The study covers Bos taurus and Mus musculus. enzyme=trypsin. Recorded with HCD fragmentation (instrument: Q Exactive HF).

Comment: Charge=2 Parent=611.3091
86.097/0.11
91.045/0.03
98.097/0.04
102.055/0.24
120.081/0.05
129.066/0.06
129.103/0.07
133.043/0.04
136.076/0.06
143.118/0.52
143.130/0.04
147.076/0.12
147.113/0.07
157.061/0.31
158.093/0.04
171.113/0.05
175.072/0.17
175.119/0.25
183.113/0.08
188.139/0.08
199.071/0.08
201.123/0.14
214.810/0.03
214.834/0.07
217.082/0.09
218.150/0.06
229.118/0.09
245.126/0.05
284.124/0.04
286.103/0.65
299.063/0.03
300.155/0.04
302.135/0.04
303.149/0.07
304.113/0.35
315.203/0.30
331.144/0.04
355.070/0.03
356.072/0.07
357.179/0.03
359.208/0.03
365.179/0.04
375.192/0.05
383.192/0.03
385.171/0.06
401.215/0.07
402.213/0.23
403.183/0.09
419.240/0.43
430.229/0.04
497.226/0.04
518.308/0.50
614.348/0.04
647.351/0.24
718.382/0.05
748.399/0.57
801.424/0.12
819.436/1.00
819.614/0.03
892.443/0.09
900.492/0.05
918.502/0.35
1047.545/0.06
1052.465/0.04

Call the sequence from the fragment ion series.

Precursor record: m/z 611.3091 | charge 2+ | neutral mass 1220.604 Da.

y ions, from the C-terminus, starting at water plus a proton (19.018):
y1 175.119: +156.101 = R
y3 419.240: +244.121 = possibly F + P, or L/I + M
y4 518.308: +99.068 = V
y5 647.351: +129.043 = E
y6 748.399: +101.048 = T
y7 819.436: +71.037 = A
y8 918.502: +99.066 = V
y9 1047.545: +129.043 = E
Subtract the last y ion from the whole peptide (MH+): 174.07 = maybe S + S

b ladder, read from the N-terminal end, beginning with a proton (1.007):
b2 175.072: +174.065 = maybe S + S
b3 304.113: +129.041 = E
b4 403.183: +99.070 = V

The steps fix (174.065 Da)EVATEV(244.121 Da)R, where a mass stands for residues that they leave open.

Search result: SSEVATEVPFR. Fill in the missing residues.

174.065 = SS (calculated 174.064)
244.121 = PF (calculated 244.121)
Whole peptide: calculated 1220.604 Da, measured 1220.604.

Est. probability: 0.99
Peak identities: {"102.055": "immonium E", "120.081": "immonium F", "143.118": "internal-VA-CO", "147.076": "a2", "157.061": "b2-H2O", "158.093": "y1-NH3", "171.113": "internal-VA", "175.072": "b2", "175.119": "y1", "199.071": "internal-SE-H2O", "201.123": "internal-EV-CO", "217.082": "internal-SE", "229.118": "internal-EV", "245.126": "internal-PF", "284.124": "internal-ATE-H2O", "286.103": "b3-H2O", "300.155": "internal-EVA", "302.135": "internal-ATE", "304.113": "b3", "385.171": "b4-H2O", "401.215": "y7-H2O(2+)", "402.213": "y3-NH3", "403.183": "b4", "419.240": "y3", "518.308": "y4", "647.351": "y5", "748.399": "y6", "801.424": "y7-H2O", "819.436": "y7", "900.492": "y8-H2O", "918.502": "y8", "1047.545": "y9"}